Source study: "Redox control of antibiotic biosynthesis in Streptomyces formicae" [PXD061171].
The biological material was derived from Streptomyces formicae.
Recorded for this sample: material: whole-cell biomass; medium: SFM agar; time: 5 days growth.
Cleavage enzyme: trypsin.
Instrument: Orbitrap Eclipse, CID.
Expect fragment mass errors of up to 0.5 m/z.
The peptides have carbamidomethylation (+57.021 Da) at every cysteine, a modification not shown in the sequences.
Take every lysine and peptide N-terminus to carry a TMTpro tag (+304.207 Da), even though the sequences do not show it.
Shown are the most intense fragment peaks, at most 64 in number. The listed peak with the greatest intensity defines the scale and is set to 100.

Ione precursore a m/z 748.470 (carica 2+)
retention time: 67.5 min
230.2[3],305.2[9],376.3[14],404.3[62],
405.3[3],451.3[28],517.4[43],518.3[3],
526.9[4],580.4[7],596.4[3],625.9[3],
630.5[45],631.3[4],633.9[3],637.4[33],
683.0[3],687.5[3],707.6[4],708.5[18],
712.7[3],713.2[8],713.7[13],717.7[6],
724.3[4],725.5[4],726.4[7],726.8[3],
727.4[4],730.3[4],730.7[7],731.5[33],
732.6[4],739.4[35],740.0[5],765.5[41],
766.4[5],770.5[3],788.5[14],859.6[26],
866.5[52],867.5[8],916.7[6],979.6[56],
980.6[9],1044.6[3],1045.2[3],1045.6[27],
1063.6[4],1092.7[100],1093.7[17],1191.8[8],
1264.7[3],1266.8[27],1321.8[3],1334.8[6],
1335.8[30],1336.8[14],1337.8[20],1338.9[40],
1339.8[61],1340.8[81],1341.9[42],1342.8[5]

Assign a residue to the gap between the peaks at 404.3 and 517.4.
The two peaks differ by 113.1; this matches leucine or isoleucine (L/I), residue mass 113.1.

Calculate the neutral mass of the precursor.
1494.925 Da, where the mass equals 2 times (m/z − 1.00728).

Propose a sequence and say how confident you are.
{"VLVTAADAK": "fairly confident, 95%"}

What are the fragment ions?
y1 = 451.3 | y3 = 637.4 | y4 = 708.5 | y7 = 979.6 | y8 = 1092.7 | b1 = 404.3 | b2 = 517.4 | b5 = 788.5 | b6 = 859.6 | b8 = 1045.6 | b5-H2O = 770.5 | a1 = 376.3 | p-H2O++ = 739.4 | b1 isotope = 405.3 | b2 isotope = 518.3 | y7 isotope = 980.6 | y8 isotope = 1093.7

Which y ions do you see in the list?
y1, y3, y4, y7 and y8.

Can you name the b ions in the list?
b1, b2, b5, b6 and b8.

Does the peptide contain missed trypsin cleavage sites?
Zero missed sites.